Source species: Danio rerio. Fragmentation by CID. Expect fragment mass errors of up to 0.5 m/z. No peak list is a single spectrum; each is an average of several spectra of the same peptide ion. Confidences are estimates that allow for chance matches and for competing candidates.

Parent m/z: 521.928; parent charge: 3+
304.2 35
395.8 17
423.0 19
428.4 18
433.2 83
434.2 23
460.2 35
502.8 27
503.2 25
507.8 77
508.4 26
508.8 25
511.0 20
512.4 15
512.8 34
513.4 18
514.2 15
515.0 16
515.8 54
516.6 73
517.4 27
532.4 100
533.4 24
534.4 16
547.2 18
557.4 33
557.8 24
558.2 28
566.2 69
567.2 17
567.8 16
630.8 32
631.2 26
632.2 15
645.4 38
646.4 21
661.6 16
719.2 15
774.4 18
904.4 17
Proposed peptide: AKM(+15.99)EATAAELVEER, 99%
Modified residues: oxidation on M3; Molecular formula: C64H110N18O25S; Monoisotopic mass: 1562.7610 Da; Matched intensity: 52%; Cleavages seen: 7 of 13
Fragment assignments: y2 +ER at 304.2, y3 +E at 433.2, y4 +V at 532.4, y5 +L at 645.4, y6 +E at 774.4, b5 at 547.2, b7 +TA at 719.2, b8++ +A at 395.8, b9++ +E at 460.2, b11++ +LV at 566.2, b12++ +E at 630.8, b10-H2O++ at 507.8, b11-H2O++ at 557.4, y3 isotope at 434.2, y4 isotope at 533.4, y5 isotope at 646.4